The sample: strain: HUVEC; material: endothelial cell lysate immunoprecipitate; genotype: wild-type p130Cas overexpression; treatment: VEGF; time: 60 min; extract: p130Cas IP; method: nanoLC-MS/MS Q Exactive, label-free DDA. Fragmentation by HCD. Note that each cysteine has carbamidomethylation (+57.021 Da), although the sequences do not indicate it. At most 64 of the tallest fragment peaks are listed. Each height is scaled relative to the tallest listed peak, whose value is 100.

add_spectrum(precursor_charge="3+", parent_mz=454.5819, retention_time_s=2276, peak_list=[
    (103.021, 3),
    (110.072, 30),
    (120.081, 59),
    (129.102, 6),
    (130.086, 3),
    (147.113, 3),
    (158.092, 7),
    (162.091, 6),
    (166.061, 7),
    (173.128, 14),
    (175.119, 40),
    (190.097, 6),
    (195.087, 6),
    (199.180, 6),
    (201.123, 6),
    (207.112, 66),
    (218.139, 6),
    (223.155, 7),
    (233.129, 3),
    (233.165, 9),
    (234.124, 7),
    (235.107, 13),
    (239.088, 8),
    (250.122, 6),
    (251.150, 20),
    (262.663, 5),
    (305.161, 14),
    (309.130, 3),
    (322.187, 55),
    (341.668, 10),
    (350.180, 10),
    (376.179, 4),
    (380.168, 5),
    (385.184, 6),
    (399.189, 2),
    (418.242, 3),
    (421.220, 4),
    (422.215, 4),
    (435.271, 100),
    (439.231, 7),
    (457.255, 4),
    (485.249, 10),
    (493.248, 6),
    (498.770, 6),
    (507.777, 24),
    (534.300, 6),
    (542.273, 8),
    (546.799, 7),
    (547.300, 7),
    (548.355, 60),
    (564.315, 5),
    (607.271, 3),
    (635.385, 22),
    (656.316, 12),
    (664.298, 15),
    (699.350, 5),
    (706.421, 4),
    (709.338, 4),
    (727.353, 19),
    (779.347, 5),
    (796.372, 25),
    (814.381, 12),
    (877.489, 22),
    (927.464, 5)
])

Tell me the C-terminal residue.
It is arginine (R).

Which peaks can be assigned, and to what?
175.119 [y1]; 322.187 [y2]; 435.271 [y3]; 218.139 [y3(2+)]; 548.355 [y4]; 635.385 [y5]; 706.421 [y6]; 877.489 [y8]; 507.777 [y9(2+)]; 564.315 [y10(2+)]; 235.107 [b2]; 485.249 [b4]; 542.273 [b5]; 656.316 [b6]; 727.353 [b7]; 814.381 [b8]; 927.464 [b9]; 158.092 [y1-NH3]; 305.161 [y2-NH3]; 418.242 [y3-NH3]; 498.770 [y9-H2O(2+)]; 234.124 [b4-H2O(2+)]; 709.338 [b7-H2O]; 796.372 [b8-H2O]; 207.112 [a2]; 457.255 [a4]; 173.128 [internal SL-CO]; 195.087 [internal HG]; 201.123 [internal SL]; 223.155 [internal LH-CO]; 251.150 [internal LH]; 309.130 [internal HGN]; 380.168 [internal HGNA]; 422.215 [internal LHGN]; 110.072 [Imm-H]; 120.081 [Imm-F]

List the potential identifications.
- SFLHGNASLLFR (confidence 0.99)

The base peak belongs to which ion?
The identity of the m/z 435.271 peak is y3: the last 3 residues (LFR), charge 1+.

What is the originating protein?
Breast cancer anti-estrogen resistance protein 1 (BCAR1, P56945), residues 595 to 606.

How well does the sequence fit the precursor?
Referenced to the computed m/z of 454.5823, the error is -1.0 ppm.